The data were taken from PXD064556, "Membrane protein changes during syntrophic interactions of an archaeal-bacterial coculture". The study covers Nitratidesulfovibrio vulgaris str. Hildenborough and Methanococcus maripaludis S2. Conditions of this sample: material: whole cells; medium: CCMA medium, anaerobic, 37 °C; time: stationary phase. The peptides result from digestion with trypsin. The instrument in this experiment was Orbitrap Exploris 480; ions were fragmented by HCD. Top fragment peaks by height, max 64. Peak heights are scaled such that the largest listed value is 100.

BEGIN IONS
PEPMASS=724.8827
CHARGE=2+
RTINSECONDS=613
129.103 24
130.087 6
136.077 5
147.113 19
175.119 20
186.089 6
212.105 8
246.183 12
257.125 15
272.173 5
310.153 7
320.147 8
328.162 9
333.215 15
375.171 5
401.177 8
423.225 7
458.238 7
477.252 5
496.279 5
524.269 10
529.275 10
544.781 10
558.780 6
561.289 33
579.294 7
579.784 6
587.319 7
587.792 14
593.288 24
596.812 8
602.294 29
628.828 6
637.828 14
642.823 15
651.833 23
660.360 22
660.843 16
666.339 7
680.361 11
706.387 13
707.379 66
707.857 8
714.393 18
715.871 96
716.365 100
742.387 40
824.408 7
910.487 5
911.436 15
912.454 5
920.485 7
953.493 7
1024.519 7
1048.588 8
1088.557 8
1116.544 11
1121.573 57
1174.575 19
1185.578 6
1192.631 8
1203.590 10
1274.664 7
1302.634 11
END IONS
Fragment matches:
| m/z | ion |
|---|---|
| 147.113 | y1 +K |
| 246.183 | y2 +V |
| 333.215 | y3 +S |
| 496.279 | y4 +Y |
| 707.379 | y6 +PN |
| 920.485 | y9 +GGV |
| 1048.588 | y10 +K |
| 660.360 | y12^2 +RD |
| 401.177 | b3 +ERD |
| 529.275 | b4 +K |
| 742.387 | b7 +GGV |
| 953.493 | b9 +PN |
| 477.252 | b9^2 |
| 1116.544 | b10 +Y |
| 558.780 | b10^2 |
| 1203.590 | b11 +S |
| 602.294 | b11^2 |
| 1302.634 | b12 +V |
| 651.833 | b12^2 |
| 129.103 | y1-H2O |
| 130.087 | y1-NH3 |
| 593.288 | y5-NH3 |
| 423.225 | y8-H2O^2 |
| 1185.578 | b11-H2O |
| 642.823 | b12-H2O^2 |
| 714.393 | a7 |
| 1088.557 | a10 |
| 715.871 | prec-H2O^2 |
| 716.365 | prec-NH3^2 |
| 212.105 | PN internal |
| 375.171 | PNY internal |
| 136.077 | immonium Y |
Sequences that fit:
#1 ERDKGGVPNYSVK [0.99]
Chemical formula: C62H101N19O21; Theoretical neutral mass: 1447.7419 Da; Precursor error: +6.1 ppm; Explained intensity: 63%; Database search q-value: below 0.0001; Protein: CBS domain-containing protein (MMP1016, Q6LYH5); Taxon: Methanococcus maripaludis; Neutral mass: 1447.751 Da; Order not fixed by the main ion series: R2-D3, G5-V7, P8-N9